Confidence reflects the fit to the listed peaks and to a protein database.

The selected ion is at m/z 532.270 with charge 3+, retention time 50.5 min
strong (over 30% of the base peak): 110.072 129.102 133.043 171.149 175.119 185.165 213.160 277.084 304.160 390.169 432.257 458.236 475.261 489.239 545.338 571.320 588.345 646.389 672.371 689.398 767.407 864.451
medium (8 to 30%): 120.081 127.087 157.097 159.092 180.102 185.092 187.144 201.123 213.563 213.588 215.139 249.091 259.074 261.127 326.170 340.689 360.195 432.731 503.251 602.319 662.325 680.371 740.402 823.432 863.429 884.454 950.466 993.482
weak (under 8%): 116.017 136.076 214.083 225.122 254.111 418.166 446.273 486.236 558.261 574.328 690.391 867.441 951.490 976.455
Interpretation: VLM[+15.9949]ELSGC[+57.0215]TLK[+43.0058]ER
Estimated confidence: 0.90
Elemental formula: C65H115N19O23S2 | Share of listed intensity explained: 59% | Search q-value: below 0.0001 | Organism: Dreissena polymorpha | Observed mass: 1593.788 Da | Order not shown by the fragments: V1-L2, S6-C8
Explained peaks: imm C(cam) = 133.043; y1 = 175.119; a2 = 185.165; internal-TL-CO = 187.144; internal-LS = 201.123; b2 = 213.160; internal-TL = 215.139; internal-M[+15.9949]E-CO = 249.091; internal-M[+15.9949]E-H2O = 259.074; internal-LM[+15.9949] = 261.127; internal-M[+15.9949]E = 277.084; y2 = 304.160; b3 = 360.195; internal-LM[+15.9949]E = 390.169; y3-NH3 = 458.236; y3 = 475.261; b4 = 489.239; internal-LM[+15.9949]EL = 503.251; y4-NH3 = 571.320; a5 = 574.328; y4 = 588.345; b5 = 602.319; y5-NH3 = 672.371; y5 = 689.398; y8-NH3 = 976.455; y8 = 993.482

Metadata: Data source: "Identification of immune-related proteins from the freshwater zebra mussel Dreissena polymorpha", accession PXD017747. The sample analysed here came from Dreissena polymorpha. Digestion of the proteins employed trypsin. Instrument for these spectra: Q Exactive HF.